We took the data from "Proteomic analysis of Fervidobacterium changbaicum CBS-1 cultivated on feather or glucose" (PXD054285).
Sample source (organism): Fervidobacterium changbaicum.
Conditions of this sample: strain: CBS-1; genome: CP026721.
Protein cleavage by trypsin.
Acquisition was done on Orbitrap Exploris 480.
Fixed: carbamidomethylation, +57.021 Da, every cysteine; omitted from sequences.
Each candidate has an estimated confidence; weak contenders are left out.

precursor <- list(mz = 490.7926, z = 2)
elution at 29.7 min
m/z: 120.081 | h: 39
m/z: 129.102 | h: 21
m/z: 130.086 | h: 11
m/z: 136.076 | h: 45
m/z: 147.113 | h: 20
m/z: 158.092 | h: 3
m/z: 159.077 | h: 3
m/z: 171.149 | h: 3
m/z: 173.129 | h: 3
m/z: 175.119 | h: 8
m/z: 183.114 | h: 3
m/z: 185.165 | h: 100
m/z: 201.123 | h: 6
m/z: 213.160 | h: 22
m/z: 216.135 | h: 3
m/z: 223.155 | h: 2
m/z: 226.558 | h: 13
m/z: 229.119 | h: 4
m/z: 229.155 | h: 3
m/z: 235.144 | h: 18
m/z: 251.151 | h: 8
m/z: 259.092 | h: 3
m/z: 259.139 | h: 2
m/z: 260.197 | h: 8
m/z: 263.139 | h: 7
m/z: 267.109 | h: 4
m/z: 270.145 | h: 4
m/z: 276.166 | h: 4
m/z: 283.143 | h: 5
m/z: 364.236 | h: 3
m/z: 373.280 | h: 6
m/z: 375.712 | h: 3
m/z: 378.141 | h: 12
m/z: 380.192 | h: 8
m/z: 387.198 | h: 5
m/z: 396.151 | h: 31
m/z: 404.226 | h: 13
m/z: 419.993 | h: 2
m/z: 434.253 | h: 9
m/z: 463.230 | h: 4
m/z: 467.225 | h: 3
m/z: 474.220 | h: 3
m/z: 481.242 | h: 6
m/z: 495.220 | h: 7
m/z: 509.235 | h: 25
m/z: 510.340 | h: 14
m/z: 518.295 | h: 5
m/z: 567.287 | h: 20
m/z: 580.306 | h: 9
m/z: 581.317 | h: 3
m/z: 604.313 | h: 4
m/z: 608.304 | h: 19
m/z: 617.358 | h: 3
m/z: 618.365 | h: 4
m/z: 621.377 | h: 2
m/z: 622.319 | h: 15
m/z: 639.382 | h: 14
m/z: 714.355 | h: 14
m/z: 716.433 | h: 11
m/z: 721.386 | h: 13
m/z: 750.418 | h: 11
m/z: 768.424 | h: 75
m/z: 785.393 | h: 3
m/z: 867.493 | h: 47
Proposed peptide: IVEEHILK
Reliability: 0.50
Competing matches: IVEEHLLK - 0.50
I/L variants: identical fragment masses.
Observed mass: 979.571 Da
Ions assigned (top candidate):
- 147.113: y1+
- 260.197: y2+
- 373.280: y3+
- 510.340: y4+
- 639.382: y5+
- 768.424: y6+
- 867.493: y7+
- 434.253: y7++
- 213.160: b2+
- 608.304: b5+
- 721.386: b6+
- 129.102: y1-H2O+
- 130.086: y1-NH3+
- 621.377: y5-H2O+
- 750.418: y6-H2O+
- 375.712: y6-H2O++
- 185.165: a2+
- 580.306: a5+
- 201.123: VE-CO internal
- 223.155: HI-CO internal
- 229.119: VE internal
- 251.151: HI internal
- 259.092: EE internal
- 267.109: EH internal
- 364.236: HIL internal
- 378.141: EEH-H2O internal
- 380.192: EHI internal
- 396.151: EEH internal
- 495.220: VEEH internal
- 509.235: EEHI internal